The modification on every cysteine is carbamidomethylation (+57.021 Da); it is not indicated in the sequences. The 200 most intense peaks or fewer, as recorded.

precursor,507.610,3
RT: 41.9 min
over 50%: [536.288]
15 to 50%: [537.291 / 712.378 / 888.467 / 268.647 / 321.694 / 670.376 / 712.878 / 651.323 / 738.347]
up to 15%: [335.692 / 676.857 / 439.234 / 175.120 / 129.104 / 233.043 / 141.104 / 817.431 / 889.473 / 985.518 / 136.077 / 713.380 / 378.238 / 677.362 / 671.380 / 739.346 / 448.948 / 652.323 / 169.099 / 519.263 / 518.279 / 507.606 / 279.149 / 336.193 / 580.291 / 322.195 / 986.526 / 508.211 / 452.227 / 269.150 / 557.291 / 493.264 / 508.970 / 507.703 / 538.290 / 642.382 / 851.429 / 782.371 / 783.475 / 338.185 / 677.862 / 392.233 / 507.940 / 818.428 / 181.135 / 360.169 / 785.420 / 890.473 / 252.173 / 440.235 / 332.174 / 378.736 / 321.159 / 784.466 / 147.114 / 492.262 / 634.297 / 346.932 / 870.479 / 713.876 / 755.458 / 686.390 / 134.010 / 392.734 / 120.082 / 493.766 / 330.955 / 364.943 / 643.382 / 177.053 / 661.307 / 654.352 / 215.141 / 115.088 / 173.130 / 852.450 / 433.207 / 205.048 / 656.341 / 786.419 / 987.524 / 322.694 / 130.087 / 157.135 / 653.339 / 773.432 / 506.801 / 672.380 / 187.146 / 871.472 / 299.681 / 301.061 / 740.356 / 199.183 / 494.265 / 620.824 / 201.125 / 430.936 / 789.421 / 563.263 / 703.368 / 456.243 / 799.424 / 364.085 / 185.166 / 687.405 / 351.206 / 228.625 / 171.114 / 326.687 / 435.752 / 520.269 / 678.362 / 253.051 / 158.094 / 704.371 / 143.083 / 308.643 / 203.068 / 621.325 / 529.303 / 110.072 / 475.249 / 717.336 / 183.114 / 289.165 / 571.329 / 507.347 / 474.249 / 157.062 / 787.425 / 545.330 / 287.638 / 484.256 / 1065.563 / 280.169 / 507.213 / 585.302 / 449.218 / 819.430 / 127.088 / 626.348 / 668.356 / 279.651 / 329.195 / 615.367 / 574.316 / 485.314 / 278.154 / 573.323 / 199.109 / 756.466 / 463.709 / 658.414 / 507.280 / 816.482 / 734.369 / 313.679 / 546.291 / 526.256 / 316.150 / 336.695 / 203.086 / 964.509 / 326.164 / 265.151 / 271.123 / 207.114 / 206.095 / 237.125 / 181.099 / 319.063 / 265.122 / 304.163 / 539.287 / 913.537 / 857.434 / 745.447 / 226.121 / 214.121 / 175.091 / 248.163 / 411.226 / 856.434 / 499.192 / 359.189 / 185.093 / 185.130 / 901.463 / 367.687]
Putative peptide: [+42.0106]-RTRTLLSDPTYR
Certainty: fairly high, 90%
Mods: acetylation on the N-terminus
Monoisotopic mass: 1519.8107 Da
Intensity explained: 31%
Taxon: Homo sapiens
Neutral mass: 1519.808 Da
Residues the ladder does not order: R1-R3, T4-L5
Fragment matches: 175.120 = y1 +R, 338.185 = y2 +Y, 439.234 = y3 +T, 536.288 = y4 +P, 268.647 = y4++, 326.164 = y5++ +D, 738.347 = y6 +S, 851.429 = y7 +L, 1065.563 = y9 +TL, 158.094 = y1-NH3, 321.159 = y2-NH3, 518.279 = y4-H2O, 519.263 = y4-NH3, 474.249 = y8-NH3++, 316.150 = internal LSD, 136.077 = Y immonium, 269.150 = y4++ isotope, 440.235 = y3 isotope, 520.269 = y4-NH3 isotope, 537.291 = y4 isotope, 538.290 = y4 2nd isotope, 739.346 = y6 isotope, 740.356 = y6 2nd isotope

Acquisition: Organism(s): Homo sapiens. Which fragmentation method? HCD.